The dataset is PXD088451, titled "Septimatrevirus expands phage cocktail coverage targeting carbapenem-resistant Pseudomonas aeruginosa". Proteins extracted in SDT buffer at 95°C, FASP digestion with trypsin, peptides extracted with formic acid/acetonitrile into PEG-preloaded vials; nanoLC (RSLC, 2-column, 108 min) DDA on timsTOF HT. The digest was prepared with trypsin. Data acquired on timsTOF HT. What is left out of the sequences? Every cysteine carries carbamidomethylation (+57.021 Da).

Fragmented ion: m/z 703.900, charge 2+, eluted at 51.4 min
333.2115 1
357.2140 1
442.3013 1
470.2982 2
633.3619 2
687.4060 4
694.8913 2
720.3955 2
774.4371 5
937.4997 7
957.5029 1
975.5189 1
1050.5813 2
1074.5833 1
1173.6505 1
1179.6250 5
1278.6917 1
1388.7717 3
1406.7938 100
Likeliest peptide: KVEIYSPASVVSK
Probability: 0.99
Share of listed intensity explained: 98% | Bonds covered: 9 of 12 | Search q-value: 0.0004
What each peak is: y3+ (333.2115), b3+ (357.2140), a4+ (442.3013), b4+ (470.2982), b5+ (633.3619), y7+ (687.4060), precursor-H2O++ (694.8913), b6+ (720.3955), y8+ (774.4371), y9+ (937.4997), b9-H2O+ (957.5029), b9+ (975.5189), y10+ (1050.5813), b10+ (1074.5833), b11+ (1173.6505), y11+ (1179.6250), y12+ (1278.6917), precursor+ (1406.7938)